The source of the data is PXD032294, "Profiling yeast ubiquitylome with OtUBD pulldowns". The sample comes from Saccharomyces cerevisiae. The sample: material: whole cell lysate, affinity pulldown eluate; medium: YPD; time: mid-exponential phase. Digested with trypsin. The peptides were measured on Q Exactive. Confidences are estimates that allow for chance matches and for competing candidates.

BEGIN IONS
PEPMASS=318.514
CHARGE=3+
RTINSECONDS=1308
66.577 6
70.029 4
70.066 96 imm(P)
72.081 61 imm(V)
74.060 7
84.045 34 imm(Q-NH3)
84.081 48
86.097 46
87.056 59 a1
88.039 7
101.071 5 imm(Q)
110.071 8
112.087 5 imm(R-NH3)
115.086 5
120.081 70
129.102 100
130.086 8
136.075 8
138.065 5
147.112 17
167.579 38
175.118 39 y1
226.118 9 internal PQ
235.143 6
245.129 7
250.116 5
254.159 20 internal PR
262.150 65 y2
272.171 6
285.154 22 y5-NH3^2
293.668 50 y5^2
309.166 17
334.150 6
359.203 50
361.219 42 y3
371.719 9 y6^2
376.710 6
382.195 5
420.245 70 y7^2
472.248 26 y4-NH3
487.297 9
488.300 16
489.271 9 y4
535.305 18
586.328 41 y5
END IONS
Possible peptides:
#1 NPRPQVSR (prob. 99%)
Modified residues: none
Elemental formula: C39H68N16O12
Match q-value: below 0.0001
Observed mass: 952.520 Da
Order not fixed by the main ion series: none